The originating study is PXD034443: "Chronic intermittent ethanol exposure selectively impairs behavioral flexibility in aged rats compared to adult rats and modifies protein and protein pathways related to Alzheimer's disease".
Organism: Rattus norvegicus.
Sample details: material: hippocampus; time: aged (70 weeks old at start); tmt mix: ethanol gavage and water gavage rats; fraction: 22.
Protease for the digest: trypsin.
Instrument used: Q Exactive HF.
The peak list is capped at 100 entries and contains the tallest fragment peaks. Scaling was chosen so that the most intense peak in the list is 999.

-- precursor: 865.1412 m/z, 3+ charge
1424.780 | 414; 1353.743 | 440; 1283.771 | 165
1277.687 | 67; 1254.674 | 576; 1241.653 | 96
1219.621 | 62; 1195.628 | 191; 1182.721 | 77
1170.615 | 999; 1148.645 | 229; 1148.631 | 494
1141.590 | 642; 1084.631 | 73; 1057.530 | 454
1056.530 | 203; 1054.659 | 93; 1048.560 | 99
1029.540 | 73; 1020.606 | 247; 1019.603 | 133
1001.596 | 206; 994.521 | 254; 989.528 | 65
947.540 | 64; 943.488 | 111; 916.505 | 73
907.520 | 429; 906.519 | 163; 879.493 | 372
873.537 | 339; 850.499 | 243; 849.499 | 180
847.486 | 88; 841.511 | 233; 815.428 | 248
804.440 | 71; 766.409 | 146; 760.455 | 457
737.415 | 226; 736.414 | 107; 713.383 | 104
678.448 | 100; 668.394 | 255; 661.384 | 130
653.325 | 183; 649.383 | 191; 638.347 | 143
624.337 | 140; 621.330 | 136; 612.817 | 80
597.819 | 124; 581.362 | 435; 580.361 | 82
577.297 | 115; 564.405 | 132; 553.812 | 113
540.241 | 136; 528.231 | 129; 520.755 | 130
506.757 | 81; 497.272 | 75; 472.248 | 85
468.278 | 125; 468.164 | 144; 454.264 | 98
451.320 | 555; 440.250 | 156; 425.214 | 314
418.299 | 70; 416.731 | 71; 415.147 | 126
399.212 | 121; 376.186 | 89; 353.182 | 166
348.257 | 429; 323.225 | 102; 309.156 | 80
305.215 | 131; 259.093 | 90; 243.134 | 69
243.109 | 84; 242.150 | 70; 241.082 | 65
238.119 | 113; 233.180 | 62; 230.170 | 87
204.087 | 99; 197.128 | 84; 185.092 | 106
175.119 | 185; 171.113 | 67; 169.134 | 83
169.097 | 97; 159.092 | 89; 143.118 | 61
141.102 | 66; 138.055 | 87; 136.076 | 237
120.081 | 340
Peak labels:
| m/z | ion |
|---|---|
| 451.320 | y1 +K[TMTpro] |
| 713.383 | y3 +DM[Oxidation] |
| 989.528 | y5 +YL |
| 1219.621 | y7 +TE |
| 418.299 | b1 +[TMTpro]-I |
| 661.384 | b3 +QD |
| 760.455 | b4 +V |
| 873.537 | b5 +L |
| 1001.596 | b6 +Q |
| 1148.631 | b7 +M[Oxidation] |
| 649.383 | y3-CH4SO |
| 1084.631 | b7-CH4SO |
| 136.076 | Y immonium |
| 305.215 | cleaved tag |
Peptide call: [TMTpro]-IQDVLQM[Oxidation]LLTEYLDM[Oxidation]K[TMTpro]
Match confidence: secure
PTMs: a TMTpro tag on the N-terminus, oxidation on M7, oxidation on M15 and a TMTpro tag on K16; Chemical formula: C103[13C]14H195N21[15N]4O35S2; Monoisotopic mass: 2592.4040 Da; Precursor mass error: -0.9 ppm; Matched intensity: 17%; Bond coverage: 10 of 15; Organism: Rattus norvegicus